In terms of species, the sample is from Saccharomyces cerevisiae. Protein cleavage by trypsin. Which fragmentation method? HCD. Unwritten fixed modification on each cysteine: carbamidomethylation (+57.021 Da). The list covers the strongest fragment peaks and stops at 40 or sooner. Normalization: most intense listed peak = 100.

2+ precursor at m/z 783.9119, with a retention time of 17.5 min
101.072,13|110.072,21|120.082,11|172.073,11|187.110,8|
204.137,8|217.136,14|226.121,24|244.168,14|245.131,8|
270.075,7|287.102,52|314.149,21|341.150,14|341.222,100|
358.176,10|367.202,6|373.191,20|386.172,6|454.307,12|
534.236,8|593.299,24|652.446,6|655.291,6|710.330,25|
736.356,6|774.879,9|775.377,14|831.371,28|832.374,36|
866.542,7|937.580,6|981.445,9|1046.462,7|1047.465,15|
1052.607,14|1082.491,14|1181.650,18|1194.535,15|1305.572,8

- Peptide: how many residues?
  Residues: 15.

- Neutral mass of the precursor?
  In daltons, 1565.809, from (m/z − 1.00728) × 2.

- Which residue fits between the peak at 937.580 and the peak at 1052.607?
  Difference 115.027, in line with aspartate (D) (residue mass 115.027).

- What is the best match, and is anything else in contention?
  GNDVEDADVVVLPPK (prob. 99%)

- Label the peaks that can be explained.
  244.168 y2, 341.222 y3, 454.307 y4, 652.446 y6, 866.542 y8, 937.580 y9, 1052.607 y10, 1181.650 y11, 172.073 b2, 287.102 b3, 386.172 b4, 270.075 b3-NH3, 358.176 a4

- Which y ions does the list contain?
  y2, y3, y4, y6, y8, y9, y10 and y11.